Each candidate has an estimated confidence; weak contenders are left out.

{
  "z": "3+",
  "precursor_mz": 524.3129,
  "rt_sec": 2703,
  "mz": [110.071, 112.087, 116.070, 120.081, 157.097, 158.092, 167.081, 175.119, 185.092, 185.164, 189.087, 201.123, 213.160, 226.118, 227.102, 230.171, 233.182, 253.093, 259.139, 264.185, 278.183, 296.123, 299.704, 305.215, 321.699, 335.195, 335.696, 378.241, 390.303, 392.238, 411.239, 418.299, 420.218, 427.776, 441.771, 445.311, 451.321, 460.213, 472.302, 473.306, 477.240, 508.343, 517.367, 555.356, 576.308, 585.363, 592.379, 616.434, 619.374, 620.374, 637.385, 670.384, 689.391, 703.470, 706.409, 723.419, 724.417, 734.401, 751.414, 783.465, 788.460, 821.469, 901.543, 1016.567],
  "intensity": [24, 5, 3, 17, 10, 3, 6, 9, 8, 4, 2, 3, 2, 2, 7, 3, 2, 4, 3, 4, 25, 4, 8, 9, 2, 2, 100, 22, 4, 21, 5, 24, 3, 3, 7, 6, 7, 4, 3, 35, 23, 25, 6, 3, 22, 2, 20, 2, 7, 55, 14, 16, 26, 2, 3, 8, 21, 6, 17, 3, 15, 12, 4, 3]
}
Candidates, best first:
1) (tmtpro)-IHDIVLVGGSTR [0.50]
2) (tmtpro)-IHDLVLVGGSTR [0.50]
Ion assignments for the first candidate:
335.696 → b3²⁺
689.391 → y7
278.183 → b2²⁺
110.071 → imm. H
418.299 → b1
477.240 → y5
576.308 → y6
392.238 → b4²⁺
670.384 → b3
788.460 → y8
157.097 → int VG
305.215 → whole tag
175.119 → y1
441.771 → b5²⁺
112.087 → imm. R-NH3
390.303 → a1
253.093 → int HD
460.213 → y5-NH3
901.543 → y9
185.164 → int IV-CO
259.139 → y2-NH3
783.465 → b4
158.092 → y1-NH3
555.356 → b2
420.218 → y4
1016.567 → y10
213.160 → int IV
189.087 → int ST

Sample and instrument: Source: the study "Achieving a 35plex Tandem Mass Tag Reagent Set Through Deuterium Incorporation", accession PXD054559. Source species: Homo sapiens. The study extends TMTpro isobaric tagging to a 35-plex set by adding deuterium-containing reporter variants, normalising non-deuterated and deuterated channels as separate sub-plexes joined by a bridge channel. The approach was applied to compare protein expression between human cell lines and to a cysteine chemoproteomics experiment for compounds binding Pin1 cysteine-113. Recorded for this sample: material: cells. Enzymatic digestion was performed using trypsin. Which fragmentation method? HCD.